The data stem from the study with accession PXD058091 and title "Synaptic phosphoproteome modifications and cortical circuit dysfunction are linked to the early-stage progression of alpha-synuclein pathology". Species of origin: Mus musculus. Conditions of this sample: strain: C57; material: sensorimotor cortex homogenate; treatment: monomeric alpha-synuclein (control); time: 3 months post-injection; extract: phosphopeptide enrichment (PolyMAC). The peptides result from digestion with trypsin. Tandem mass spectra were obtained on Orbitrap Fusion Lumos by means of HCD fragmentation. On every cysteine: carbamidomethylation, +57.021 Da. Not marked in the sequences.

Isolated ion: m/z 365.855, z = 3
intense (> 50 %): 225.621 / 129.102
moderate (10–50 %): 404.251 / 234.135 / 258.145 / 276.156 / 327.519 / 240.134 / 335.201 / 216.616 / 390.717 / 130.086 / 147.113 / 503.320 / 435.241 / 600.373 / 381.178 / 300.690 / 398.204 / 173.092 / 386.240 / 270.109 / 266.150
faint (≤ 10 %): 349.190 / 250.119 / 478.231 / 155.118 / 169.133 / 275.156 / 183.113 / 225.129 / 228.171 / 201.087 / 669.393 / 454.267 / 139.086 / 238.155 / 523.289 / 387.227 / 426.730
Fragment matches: y1 +K (147.113) | y2 +E (276.156) | y3 +K (404.251) | y4 +V (503.320) | y5 +P (600.373) | y5²⁺ (300.690) | y1-H2O (129.102) | y1-NH3 (130.086) | y2-H2O (258.145) | y3-H2O (386.240) | y3-NH3 (387.227) | y6-H3PO4 (669.393) | y6-H3PO4²⁺ (335.201) | y8-H3PO4²⁺ (435.241) | b2-NH3 (183.113) | b4-H3PO4 (398.204) | internal-PVKE (454.267)
Hits:
1. KAES(ph)PVKEK, probability 0.99
Mods: phosphorylation on S4
Explained intensity: 50%
Backbone bonds with an ion: 5 of 8
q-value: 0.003
Measured neutral mass: 1094.543 Da
Order not fixed by the main ion series: K1-S4